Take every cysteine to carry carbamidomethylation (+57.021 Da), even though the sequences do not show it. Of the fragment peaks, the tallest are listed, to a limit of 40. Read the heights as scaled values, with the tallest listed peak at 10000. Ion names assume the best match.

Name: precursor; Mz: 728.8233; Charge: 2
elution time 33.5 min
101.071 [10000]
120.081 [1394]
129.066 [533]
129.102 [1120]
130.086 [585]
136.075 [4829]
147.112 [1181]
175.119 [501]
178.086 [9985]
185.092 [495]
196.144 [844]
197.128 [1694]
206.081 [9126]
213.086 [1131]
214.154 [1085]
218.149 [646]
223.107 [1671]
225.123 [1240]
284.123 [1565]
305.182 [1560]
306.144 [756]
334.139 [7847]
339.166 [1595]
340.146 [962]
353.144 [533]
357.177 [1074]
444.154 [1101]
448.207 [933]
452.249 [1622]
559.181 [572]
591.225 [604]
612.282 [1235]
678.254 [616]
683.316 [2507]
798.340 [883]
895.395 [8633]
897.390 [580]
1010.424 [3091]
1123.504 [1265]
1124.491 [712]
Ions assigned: 147.112 [y1 +K], 218.149 [y2 +A], 305.182 [y3 +S], 452.249 [y4 +F], 612.282 [y5 +C], 683.316 [y6 +A], 798.340 [y7 +D], 895.395 [y8 +P], 1010.424 [y9 +D], 1123.504 [y10 +I], 206.081 [b1 +(+42.01)-Y], 334.139 [b2 +Q], 129.102 [y1-H2O], 130.086 [y1-NH3], 178.086 [a1], 306.144 [a2], 185.092 [internal DP-CO], 213.086 [internal DP], 284.123 [internal PDA], 357.177 [internal QID], 444.154 [internal PDAC], 591.225 [internal PDACF], 678.254 [internal PDACFS], 101.071 [immonium Q], 120.081 [immonium F], 136.075 [immonium Y]
Rank 1: (+42.01)-YQIDPDACFSAK
Assignment confidence: 99%
Other contenders: n/a
Mods: acetylation on the N-terminus
Formula: C64H93N15O22S
Calculated monoisotopic mass: 1455.6340 Da
Share of listed intensity explained: 85%
Bond coverage: 11 of 11
Residues whose order the peaks leave open: none

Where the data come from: Source species: Homo sapiens. Sample details: run type: fraction series; material: post-mortem brain tissue; clinical group: dementia; fraction: ERLIC fraction 14. Proteins were cut into peptides with trypsin. Fragmentation: HCD.